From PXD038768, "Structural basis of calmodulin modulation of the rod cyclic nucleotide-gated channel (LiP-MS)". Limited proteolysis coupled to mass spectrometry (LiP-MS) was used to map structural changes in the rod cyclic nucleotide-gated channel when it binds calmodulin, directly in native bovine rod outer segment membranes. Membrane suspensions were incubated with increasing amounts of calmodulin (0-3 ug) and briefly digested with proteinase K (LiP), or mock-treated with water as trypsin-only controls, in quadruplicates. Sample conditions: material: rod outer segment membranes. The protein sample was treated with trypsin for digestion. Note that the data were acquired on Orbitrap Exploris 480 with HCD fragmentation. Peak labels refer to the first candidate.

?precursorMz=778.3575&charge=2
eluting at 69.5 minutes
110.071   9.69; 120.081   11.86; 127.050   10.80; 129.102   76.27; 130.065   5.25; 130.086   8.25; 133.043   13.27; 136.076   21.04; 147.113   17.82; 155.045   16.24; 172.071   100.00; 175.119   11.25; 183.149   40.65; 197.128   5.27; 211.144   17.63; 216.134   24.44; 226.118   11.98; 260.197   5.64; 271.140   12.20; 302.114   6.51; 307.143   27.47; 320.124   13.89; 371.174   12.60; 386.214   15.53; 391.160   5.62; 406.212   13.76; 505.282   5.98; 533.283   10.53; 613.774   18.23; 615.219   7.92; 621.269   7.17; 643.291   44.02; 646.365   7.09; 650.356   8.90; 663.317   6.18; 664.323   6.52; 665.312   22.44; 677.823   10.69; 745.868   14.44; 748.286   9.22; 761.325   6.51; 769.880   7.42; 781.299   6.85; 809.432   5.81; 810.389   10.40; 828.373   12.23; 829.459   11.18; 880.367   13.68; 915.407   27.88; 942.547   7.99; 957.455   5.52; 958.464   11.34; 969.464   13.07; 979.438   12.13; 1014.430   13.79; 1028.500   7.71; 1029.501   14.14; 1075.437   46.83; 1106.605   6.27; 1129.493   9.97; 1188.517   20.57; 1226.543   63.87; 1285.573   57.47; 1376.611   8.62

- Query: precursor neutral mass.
  By the relation M = (m/z − 1.00728) × 2, M is 1554.700 Da.

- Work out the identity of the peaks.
  y1+ +K 147.113 | y2+ +C[Carbamidomethyl] 307.143 | y3+ +V 406.212 | y4+ +V 505.282 | y5+ +C[Carbamidomethyl] 665.312 | y6+ +Y 828.373 | y7+ +S 915.407 | y8+ +C[Carbamidomethyl] 1075.437 | y9+ +L 1188.517 | y10+ +P 1285.573 | y10++ 643.291 | b2+ +GN 172.071 | b3+ +V 271.140 | y1-H2O+ 129.102 | y1-NH3+ 130.086 | b2-NH3+ 155.045 | internal-PL-CO 183.149 | internal-VP 197.128 | internal-PL 211.144 | internal-PLC[Carbamidomethyl] 371.174 | internal-PLC[Carbamidomethyl]SY 621.269 | internal-PLC[Carbamidomethyl]SYC[Carbamidomethyl] 781.299 | Imm-C(cam) 133.043 | Imm-Y 136.076

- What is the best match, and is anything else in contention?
  - GNVPLC[Carbamidomethyl]SYC[Carbamidomethyl]VVC[Carbamidomethyl]K (prob. 0.99)

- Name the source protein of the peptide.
  Diacylglycerol kinase (DGKE, E1B7K6), residues 127 to 139.